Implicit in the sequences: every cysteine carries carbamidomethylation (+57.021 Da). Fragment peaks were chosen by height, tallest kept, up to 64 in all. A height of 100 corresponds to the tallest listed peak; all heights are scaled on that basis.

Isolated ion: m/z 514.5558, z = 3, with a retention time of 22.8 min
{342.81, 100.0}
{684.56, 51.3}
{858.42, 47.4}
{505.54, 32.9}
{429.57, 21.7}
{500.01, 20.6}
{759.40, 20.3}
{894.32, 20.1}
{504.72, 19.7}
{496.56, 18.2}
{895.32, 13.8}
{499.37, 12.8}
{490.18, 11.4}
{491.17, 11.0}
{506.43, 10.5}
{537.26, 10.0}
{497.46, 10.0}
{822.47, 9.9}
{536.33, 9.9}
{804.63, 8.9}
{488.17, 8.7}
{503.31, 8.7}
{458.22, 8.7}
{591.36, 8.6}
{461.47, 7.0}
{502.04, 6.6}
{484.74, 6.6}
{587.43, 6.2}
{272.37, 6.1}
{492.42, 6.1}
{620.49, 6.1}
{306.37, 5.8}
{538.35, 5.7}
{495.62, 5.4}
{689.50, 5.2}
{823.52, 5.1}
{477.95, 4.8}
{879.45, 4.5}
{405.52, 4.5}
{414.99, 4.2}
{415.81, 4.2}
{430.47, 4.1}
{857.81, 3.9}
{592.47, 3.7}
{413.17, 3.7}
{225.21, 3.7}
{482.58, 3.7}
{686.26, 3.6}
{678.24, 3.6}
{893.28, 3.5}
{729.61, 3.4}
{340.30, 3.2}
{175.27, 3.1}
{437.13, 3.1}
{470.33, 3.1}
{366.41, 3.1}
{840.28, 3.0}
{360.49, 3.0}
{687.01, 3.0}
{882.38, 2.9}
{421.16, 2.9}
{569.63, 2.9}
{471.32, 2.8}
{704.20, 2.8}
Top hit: CEAPEGDVPEGEPR
Confidence: 99%
Could also be: none in contention
Bonds covered: 5 of 13
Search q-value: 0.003
Protein: AA1-like domain-containing protein (BN1708_007428, A0A0G4M056)
Protein positions: 97-110
Measured neutral mass: 1540.646 Da
Ions assigned: y1 = 175.27, y2 = 272.37, y6^2 = 342.81, b8^2 = 429.57, y4 or b4 = 458.22, y11^2 = 591.36, b13^2 or y6 = 684.56, b7 = 759.40, b8 = 858.42

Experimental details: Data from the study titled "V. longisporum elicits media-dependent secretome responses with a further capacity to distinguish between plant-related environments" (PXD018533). Species: Verticillium longisporum. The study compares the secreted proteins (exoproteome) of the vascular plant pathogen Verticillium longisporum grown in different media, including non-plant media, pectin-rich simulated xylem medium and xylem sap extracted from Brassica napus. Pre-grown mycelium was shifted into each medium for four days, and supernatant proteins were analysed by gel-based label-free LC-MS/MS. Experimental condition: strain: Vl43; material: culture supernatant (exoproteome); medium: simulated xylem medium; time: 4 days in test medium after 4 days pre-culture. Protein digestion was performed with trypsin. Recorded with CID fragmentation (instrument: LTQ Orbitrap Velos). Fragment masses are of low resolution, good to about 0.5 m/z.